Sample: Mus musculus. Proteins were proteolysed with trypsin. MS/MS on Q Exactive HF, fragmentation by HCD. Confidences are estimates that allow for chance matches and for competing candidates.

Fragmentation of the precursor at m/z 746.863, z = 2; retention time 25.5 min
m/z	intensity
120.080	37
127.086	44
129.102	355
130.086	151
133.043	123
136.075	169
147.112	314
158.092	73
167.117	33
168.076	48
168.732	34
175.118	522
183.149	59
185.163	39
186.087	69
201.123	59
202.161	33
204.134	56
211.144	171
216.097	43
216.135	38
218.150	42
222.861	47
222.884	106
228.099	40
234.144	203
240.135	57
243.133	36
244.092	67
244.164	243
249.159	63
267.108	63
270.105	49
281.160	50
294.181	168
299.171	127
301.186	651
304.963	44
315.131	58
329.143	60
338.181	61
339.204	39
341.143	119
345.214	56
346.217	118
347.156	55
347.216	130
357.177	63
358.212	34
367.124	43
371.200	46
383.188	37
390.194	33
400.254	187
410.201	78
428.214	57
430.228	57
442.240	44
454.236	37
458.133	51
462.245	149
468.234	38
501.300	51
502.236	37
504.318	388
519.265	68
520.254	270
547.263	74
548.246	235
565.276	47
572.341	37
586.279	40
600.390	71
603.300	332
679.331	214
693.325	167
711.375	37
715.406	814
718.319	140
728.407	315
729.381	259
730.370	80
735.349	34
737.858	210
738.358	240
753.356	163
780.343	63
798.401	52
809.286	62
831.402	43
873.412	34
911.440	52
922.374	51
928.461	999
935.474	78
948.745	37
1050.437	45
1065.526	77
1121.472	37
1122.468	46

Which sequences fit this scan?
QGLEHPLDQHYR (prob. 0.99)

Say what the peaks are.
y7 (928.461) | y1 (175.118) | y4 (603.300) | p-NH3 2+ (738.358) | b5-NH3 (548.246) | p-H2O 2+ (737.858) | Imm-Y (136.075) | y5 (718.319) | b3 (299.171) | b4-H2O (410.201) | y8 (1065.526) | b5-H2O (547.263) | a2 (158.092) | b2 (186.087) | internal LDQ (357.177) | y2 (338.181) | b4 (428.214) | y7-NH3 (911.440) | b3-H2O (281.160) | b2-H2O (168.076) | b5 (565.276) | y6 (831.402) | y4-NH3 (586.279) | b8-NH3 (873.412)

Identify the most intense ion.
Peak at m/z 928.461, assigned y7: the last 7 residues (PLDQHYR), charge 1+.

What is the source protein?
Poly [ADP-ribose] polymerase 2 (Parp2, O88554), residues 328 to 339.